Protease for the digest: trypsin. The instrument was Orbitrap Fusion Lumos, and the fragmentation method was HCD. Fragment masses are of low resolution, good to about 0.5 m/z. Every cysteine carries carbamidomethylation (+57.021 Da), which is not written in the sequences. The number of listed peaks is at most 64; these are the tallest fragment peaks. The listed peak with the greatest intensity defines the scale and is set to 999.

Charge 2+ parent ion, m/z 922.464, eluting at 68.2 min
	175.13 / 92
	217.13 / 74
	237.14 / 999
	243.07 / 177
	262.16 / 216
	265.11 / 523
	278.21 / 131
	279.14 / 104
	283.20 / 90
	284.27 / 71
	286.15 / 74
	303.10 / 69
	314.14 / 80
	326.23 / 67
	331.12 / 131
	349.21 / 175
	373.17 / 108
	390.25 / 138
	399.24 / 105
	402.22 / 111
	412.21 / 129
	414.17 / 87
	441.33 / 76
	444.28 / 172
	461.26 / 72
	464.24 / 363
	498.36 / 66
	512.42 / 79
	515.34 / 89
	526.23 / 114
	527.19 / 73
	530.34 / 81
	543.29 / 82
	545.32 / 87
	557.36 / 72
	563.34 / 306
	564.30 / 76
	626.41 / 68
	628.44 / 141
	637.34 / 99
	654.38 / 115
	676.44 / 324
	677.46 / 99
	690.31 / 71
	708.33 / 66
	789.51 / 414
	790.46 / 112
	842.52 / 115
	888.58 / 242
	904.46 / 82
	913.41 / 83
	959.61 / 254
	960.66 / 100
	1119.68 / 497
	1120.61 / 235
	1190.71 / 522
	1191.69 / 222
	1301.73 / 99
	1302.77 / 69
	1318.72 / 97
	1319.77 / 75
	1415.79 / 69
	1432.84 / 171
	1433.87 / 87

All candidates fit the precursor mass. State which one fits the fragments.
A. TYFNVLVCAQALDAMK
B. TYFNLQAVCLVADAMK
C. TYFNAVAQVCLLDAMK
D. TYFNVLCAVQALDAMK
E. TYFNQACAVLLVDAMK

Answer: E (TYFNQACAVLLVDAMK). Matched b and y ions stand at 9 for A, 9 for B, 10 for C, 9 for D and 17 for E.

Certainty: firm, 99%
Fragment ions: 237.14 (a2) | 265.11 (b2) | 278.21 (y2) | 349.21 (y3) | 412.21 (b3) | 464.24 (y4) | 498.36 (a4) | 526.23 (b4) | 545.32 (y5-H2O) | 563.34 (y5) | 564.30 (y5 isotope) | 626.41 (a5) | 637.34 (b5-NH3) | 654.38 (b5) | 676.44 (y6) | 677.46 (y6 isotope) | 708.33 (b6-NH3) | 789.51 (y7) | 888.58 (y8) | 913.41 (parent-H2O²⁺) | 959.61 (y9) | 960.66 (y9 isotope) | 1119.68 (y10) | 1120.61 (y10 isotope) | 1190.71 (y11) | 1191.69 (y11 isotope) | 1301.73 (y12-NH3) | 1302.77 (y12-NH3 isotope) | 1318.72 (y12) | 1319.77 (y12 isotope) | 1415.79 (y13-NH3) | 1432.84 (y13) | 1433.87 (y13 isotope)